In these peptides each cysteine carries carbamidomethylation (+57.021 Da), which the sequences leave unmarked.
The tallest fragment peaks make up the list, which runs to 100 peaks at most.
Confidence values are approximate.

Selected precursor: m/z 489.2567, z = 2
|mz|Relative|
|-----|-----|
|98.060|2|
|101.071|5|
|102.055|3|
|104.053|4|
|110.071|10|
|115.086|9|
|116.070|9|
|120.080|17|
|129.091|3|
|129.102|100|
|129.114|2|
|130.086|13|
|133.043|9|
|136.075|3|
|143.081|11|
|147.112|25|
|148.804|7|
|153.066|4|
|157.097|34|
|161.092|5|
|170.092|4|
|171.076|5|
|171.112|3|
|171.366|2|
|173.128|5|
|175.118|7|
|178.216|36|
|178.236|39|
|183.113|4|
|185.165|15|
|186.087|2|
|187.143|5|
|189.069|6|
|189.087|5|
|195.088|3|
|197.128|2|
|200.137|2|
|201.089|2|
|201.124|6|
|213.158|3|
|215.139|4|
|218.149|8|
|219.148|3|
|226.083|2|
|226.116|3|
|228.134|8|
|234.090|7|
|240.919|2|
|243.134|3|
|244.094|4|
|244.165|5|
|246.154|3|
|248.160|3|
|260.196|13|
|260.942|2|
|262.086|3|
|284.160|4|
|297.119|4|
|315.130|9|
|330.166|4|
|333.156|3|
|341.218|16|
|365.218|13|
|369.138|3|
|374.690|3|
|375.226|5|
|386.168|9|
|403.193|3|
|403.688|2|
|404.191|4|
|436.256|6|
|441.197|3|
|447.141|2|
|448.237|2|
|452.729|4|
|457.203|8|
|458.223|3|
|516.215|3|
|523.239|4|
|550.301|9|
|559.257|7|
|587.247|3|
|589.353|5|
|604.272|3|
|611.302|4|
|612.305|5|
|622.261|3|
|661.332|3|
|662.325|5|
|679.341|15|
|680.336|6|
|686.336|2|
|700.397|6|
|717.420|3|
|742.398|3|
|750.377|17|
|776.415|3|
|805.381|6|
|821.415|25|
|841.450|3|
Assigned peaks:
147.11: y(1) +K
218.15: y(2) +A
365.22: y(3) +F
436.26: y(4) +A
550.30: y(5) +N
679.34: y(6) +E
750.38: y(7) +A
821.42: y(8) +A
157.10: b(2) +GV
228.13: b(3) +A
130.09: y(1)-NH3
201.12: y(2)-NH3
661.33: y(6)-H2O
129.10: a(2)
200.14: a(3)
115.09: int AA-CO
143.08: int AA
171.11: int VA
186.09: int NA
226.08: int EN-H2O
244.09: int EN
297.12: int AEN-H2O
315.13: int AEN
333.16: int NAF
386.17: int AAEN
404.19: int NAFA
102.06: E immonium
120.08: F immonium
Candidates:
1) GVAAENAFAK, confident, 99%
Calculated monoisotopic mass: 976.4978 Da | Precursor error: +1.1 ppm | Explained intensity: 48% | Backbone bonds with an ion: 8 of 9 | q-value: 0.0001 | Precursor neutral mass: 976.499 Da

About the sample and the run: The sample is from Arabidopsis thaliana. Conditions of this sample: strain: Col-0; method: IP-MS, 140 min gradient, Orbitrap. The proteins were cleaved with trypsin. Note that fragmentation was by HCD.